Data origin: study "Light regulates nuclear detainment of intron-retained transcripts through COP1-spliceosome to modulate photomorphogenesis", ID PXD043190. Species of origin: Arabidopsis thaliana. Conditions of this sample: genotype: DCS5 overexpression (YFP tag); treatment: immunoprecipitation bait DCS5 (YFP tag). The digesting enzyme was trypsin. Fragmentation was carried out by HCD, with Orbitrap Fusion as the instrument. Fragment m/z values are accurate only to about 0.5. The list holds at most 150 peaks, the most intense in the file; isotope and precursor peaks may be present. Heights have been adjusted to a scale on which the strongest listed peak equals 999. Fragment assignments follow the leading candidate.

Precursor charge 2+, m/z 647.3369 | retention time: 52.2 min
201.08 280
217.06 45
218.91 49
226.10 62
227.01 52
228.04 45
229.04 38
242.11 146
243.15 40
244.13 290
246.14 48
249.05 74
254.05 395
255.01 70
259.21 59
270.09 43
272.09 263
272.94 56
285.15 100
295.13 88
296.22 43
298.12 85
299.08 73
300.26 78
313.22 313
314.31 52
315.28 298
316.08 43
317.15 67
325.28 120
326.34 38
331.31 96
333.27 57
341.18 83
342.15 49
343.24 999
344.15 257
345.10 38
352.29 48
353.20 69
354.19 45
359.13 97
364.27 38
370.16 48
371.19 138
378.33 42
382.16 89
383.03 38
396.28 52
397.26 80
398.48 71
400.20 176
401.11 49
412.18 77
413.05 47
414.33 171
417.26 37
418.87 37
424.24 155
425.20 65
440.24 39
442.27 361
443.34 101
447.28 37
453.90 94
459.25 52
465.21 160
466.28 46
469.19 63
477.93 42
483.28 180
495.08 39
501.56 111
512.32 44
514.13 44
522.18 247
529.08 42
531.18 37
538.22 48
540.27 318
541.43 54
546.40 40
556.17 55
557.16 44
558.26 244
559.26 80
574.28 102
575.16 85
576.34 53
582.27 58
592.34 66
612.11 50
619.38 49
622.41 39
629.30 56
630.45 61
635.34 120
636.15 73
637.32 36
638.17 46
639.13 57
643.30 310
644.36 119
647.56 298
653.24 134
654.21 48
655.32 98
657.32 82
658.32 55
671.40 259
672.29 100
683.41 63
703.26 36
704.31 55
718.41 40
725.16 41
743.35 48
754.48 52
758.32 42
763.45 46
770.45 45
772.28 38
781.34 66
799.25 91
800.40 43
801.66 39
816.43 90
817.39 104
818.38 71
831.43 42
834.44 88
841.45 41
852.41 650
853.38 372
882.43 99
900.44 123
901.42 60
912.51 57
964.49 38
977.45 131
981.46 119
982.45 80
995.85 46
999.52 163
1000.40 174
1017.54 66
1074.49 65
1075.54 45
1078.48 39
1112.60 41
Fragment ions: 201.08: b2 | 244.13: a3 | 254.05: b3-H2O | 272.09: b3 | 295.13: y2 | 315.28: a4 | 325.28: b4-H2O | 343.24: b4 | 352.29: y3 | 414.33: a5 | 424.24: b5-H2O | 442.27: b5 | 443.34: b5+i | 540.27: y5 | 541.43: y5+i | 683.41: b8 | 754.48: b9 | 834.44: y9-H2O | 841.45: b10 | 852.41: y9 | 853.38: y9+i | 981.46: b12-H2O | 982.45: b12-H2O+i | 999.52: b12 | 1112.60: b13
Sequence: VTAAVPSGASTGIY
Reliability: 0.99
Mods: none; Calculated mass: 1292.6612 Da; Precursor error: -1.5 ppm; Matched intensity: 37%; Cleavages seen: 10 of 13